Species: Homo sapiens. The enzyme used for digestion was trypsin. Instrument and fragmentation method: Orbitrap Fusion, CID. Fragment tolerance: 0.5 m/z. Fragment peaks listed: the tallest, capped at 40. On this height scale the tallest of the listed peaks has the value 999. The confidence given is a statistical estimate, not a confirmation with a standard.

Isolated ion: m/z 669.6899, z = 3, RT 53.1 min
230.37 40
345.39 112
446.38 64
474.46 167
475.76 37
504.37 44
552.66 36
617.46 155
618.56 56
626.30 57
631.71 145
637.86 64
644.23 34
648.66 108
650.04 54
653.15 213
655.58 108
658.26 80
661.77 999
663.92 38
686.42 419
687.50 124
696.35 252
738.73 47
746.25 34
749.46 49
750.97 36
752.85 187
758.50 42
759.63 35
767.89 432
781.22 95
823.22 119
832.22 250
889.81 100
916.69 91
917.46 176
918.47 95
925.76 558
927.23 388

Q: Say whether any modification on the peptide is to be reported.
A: Yes. The peptide carries the following: a TMT 6/10/11-plex tag on the N-terminus and a TMT 6/10/11-plex tag on K7.

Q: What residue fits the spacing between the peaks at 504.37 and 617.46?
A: Observed 113.09, residue mass 113.08, matched to leucine or isoleucine (L/I).

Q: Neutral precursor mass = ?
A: 2006.048 Da, where the mass equals 3 times (m/z − 1.00728).

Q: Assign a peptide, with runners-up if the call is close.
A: [TMT6plex]-DEPDAFK[TMT6plex]ELGTGNR, confident

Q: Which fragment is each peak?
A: b1 345.39, a2 446.38, b2 474.46, y5 504.37, y8++ 552.66, y6 617.46, y6 iso1 618.56, y9++ 626.30, b7++ 631.71, y10++ 661.77, prec-H2O+++ 663.92, b4 686.42, b4 iso1 687.50, b8++ 696.35, b9++ 752.85, y12-H2O++ 758.50, y12++ 767.89, b10++ 781.22, y13++ 832.22, b13++ 917.46